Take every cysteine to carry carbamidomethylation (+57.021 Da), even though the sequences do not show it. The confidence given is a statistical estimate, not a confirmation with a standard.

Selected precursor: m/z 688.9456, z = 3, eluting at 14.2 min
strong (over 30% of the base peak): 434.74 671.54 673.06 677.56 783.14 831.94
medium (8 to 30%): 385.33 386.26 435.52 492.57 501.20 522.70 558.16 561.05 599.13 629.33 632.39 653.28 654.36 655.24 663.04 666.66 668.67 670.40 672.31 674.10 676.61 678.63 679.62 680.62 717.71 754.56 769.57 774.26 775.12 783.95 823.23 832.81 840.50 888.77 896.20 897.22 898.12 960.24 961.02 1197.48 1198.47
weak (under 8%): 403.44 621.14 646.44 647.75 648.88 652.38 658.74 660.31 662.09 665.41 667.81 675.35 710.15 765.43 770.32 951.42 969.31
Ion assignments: 403.44 y3, 632.39 y5, 769.57 y6, 434.74 y7^2+, 492.57 y8^2+, 561.05 y9^2+, 629.33 y10^2+, 673.06 y11^2+, 754.56 y12^2+, 783.14 y13^2+, 840.50 y14^2+, 501.20 b4, 558.16 b5, 1197.48 b10, 648.88 b11^2+, 717.71 b12^2+, 831.94 b14^2+, 896.20 b15^2+, 960.24 b16^2+, 765.43 b13-H2O^2+, 385.33 y3-H2O or y6^2+, 386.26 b3 or y3-NH3, 774.26 b13^2+ or y13-H2O^2+, 1198.47 b10 isotope
Top candidate: (-17.03)-QCNDGYSHHDVHNDQQK (secure, 99%)
Mods: cyclisation to pyroglutamate on the N-terminus | Chemical formula: C83H117N29O32S | Monoisotopic mass: 2063.8140 Da | Matched intensity: 45% | Backbone bonds with an ion: 13 of 16 | Residues whose order the peaks leave open: Q1-N3, N13-D14

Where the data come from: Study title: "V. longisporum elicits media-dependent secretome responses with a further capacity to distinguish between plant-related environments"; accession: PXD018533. Organism(s): Verticillium longisporum. Experimental condition: strain: Vl43; material: culture supernatant (exoproteome); medium: simulated xylem medium; time: 4 days in test medium after 4 days pre-culture. Digestion of the proteins employed trypsin. Fragmentation was carried out by CID, with LTQ Orbitrap Velos as the instrument. Fragment masses are of low resolution, good to about 0.5 m/z.